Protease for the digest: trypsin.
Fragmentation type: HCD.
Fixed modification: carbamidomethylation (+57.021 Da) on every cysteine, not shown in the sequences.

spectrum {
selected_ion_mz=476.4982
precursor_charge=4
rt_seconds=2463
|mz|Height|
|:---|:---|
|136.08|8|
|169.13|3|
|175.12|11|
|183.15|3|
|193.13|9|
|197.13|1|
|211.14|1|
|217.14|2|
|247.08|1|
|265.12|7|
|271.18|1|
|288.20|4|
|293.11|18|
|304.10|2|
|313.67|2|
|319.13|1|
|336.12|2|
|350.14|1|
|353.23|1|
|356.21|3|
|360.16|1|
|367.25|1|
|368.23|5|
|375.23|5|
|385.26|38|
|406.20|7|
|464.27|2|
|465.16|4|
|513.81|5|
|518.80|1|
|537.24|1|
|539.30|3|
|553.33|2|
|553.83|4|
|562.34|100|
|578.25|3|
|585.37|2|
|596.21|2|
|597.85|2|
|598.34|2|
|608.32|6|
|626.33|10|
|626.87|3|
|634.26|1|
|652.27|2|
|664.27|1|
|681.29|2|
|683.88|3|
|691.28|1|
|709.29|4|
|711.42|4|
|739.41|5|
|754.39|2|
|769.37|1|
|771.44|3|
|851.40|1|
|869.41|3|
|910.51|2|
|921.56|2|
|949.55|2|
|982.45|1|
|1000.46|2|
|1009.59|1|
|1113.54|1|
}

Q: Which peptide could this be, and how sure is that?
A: YEIMDGAPVRGESIPIR
Estimated confidence: near certain
Also possible: -

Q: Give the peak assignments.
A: 136.08 (imm. Y), 169.13 (internal PV-CO), 175.12 (y1), 183.15 (internal IP-CO), 193.13 (y3^2), 197.13 (internal PV), 211.14 (internal IP), 247.08 (internal MD), 265.12 (a2), 271.18 (y2-NH3), 288.20 (y2), 293.11 (b2), 304.10 (internal MDG), 353.23 (internal PVR), 360.16 (internal IMD), 367.25 (y3-H2O), 368.23 (y3-NH3), 375.23 (y10^3), 385.26 (y3), 406.20 (b3), 464.27 (y8^2), 513.81 (y9^2), 537.24 (b4), 539.30 (internal PVRGE), 553.33 (y10-H2O^2), 553.83 (y10-NH3^2), 562.34 (y10^2), 585.37 (y5), 597.85 (y11^2), 626.33 (internal PVRGES), 634.26 (b5-H2O), 652.27 (b5), 681.29 (a6), 683.88 (y13^2), 691.28 (b6-H2O), 709.29 (b6), 771.44 (y7), 910.51 (y8-NH3), 1009.59 (y9-NH3)